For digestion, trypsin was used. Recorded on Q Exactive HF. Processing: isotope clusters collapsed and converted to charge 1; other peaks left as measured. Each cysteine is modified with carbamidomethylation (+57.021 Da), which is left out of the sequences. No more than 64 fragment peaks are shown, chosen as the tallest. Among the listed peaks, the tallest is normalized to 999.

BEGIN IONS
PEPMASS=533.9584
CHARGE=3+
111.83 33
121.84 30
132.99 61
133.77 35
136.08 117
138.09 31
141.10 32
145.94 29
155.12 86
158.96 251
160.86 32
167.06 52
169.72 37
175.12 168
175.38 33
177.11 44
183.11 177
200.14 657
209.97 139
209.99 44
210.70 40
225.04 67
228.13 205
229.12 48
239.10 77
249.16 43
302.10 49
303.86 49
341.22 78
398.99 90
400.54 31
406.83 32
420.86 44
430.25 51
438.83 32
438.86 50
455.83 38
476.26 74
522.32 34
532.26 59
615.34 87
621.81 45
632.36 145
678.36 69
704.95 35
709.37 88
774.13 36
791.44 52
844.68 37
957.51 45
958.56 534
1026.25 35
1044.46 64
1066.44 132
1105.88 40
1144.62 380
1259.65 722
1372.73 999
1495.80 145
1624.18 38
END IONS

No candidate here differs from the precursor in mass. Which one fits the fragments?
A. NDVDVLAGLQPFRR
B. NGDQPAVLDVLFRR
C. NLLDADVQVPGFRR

C (NLLDADVQVPGFRR).

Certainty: 99%
Labelled peaks:
ion	m/z
y1	175.12
a2	200.14
b2	228.13
internal LD	229.12
internal DAD	302.10
b3	341.22
y7^2	430.25
y5-17	615.34
y11-17^2	621.81
y5	632.36
y12-17^2	678.36
y8	958.56
y10	1144.62
y11	1259.65
y12	1372.73